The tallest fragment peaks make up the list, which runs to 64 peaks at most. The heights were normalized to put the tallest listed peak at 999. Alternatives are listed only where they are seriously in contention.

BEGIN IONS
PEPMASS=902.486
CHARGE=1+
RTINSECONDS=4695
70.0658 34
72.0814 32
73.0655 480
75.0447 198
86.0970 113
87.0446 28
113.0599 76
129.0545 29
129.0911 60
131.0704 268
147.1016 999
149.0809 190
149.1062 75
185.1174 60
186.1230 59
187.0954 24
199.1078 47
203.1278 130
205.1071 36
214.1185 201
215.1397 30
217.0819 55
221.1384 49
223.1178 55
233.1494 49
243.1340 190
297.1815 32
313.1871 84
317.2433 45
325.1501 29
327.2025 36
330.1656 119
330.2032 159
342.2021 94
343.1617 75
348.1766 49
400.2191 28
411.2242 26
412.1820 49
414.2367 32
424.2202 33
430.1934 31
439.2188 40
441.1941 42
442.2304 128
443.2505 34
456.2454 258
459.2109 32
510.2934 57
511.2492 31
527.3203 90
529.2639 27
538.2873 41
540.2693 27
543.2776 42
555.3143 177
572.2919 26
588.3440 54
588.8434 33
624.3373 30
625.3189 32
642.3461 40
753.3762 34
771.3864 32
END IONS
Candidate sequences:
1. NDLLVSEL, 65%
2. IEVNVSEL, 20%
Measured neutral mass: 901.479 Da
Fragment ions (best match): 348.1766 y3 +SEL, 343.1617 b3 +NDL, 456.2454 b4 +L, 555.3143 b5 +V, 642.3461 b6 +S, 771.3864 b7 +E, 243.1340 y2-H2O, 330.1656 y3-H2O, 439.2188 b4-NH3, 538.2873 b5-NH3, 624.3373 b6-H2O, 625.3189 b6-NH3, 753.3762 b7-H2O, 527.3203 a5, 72.0814 imm(V), 86.0970 imm(L/I)

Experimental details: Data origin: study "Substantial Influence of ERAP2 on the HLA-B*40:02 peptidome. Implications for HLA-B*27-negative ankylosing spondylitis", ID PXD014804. Sampled organism(s): Homo sapiens. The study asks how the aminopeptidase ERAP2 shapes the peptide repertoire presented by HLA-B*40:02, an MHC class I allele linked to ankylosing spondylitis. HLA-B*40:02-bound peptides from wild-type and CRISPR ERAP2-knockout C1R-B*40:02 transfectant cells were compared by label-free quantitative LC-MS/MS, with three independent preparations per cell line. Experimental condition: strain: HMy2.C1R transfected with HLA-B*40:02; material: B lymphoblastoid cells; extract: HLA class I-bound peptides (W6/32 immunoaffinity, acid elution). A protease was not used on the sample before the peptides were measured. The instrument in this experiment was Q Exactive; ions were fragmented by HCD.